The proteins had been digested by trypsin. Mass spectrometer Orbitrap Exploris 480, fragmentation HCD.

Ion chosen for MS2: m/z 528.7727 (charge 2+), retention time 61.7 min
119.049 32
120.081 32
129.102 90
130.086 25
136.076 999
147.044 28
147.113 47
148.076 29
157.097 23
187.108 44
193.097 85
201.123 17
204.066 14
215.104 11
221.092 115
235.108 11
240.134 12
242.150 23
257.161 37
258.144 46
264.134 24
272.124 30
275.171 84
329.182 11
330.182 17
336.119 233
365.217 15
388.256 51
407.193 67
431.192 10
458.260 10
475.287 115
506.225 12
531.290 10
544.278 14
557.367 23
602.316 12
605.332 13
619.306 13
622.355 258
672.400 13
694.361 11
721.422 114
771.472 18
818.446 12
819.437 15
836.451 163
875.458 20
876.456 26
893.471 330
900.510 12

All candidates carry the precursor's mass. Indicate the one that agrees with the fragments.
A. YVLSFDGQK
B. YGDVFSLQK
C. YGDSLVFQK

B, that is, YGDVFSLQK. Matched b and y ions per candidate: 3 for A, 10 for B and 7 for C.

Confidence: 99%
Ions assigned: 136.076 -> imm Y; 893.471 -> y8; 622.355 -> y5; 336.119 -> b3; 836.451 -> y7; 221.092 -> b2; 475.287 -> y4; 721.422 -> y6; 129.102 -> y1-H2O; 193.097 -> a2; 275.171 -> y2; 388.256 -> y3; 147.113 -> y1; 258.144 -> y2-NH3; 187.108 -> int DV-CO; 257.161 -> y2-H2O; 120.081 -> imm F; 272.124 -> int GDV; 130.086 -> y1-NH3; 242.150 -> int LQ; 875.458 -> y8-H2O; 201.123 -> int SL; 605.332 -> y5-NH3; 818.446 -> y7-H2O; 215.104 -> int DV; 329.182 -> int SLQ; 235.108 -> int FS; 458.260 -> y4-NH3